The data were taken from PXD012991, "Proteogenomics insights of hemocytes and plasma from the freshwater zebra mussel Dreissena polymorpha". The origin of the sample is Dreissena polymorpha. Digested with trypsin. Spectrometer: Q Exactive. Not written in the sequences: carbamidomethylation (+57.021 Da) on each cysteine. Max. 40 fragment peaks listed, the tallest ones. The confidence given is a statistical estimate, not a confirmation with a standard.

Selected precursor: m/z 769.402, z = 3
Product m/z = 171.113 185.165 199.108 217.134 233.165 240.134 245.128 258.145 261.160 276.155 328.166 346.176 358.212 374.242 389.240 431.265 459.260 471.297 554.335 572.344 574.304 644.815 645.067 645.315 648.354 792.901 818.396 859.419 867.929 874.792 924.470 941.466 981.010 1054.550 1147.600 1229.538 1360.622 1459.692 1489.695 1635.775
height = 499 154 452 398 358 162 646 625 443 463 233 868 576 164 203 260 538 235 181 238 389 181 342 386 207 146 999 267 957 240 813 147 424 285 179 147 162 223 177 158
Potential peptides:
- TPFLLVGTQSDLRDDASTIEK: 90%
Formula: C100H164N26O36
Intensity explained: 85%
Backbone bonds with an ion: 9 of 20
Taxon: Dreissena polymorpha
Fragment matches:
a2	171.11
b2	199.11
int(PF-CO)	217.13
int(FL-CO)	233.17
int(PF)	245.13
y2-H2O	258.15
int(FL)	261.16
y2	276.16
b3-H2O	328.17
b3	346.18
int(PFL)	358.21
int(FLL)	374.24
y3	389.24
a4	431.27
b4	459.26
int(PFLL)	471.30
b5-H2O	554.34
b5	572.34
y10(2+)	574.30
y6	648.35
y15(2+)	818.40
y16-NH3(2+)	859.42
y16(2+)	867.93
y17(2+)	924.47
y18(2+)	981.01
y19(2+)	1054.55
y10	1147.60
y13-H2O	1459.69
y15	1635.78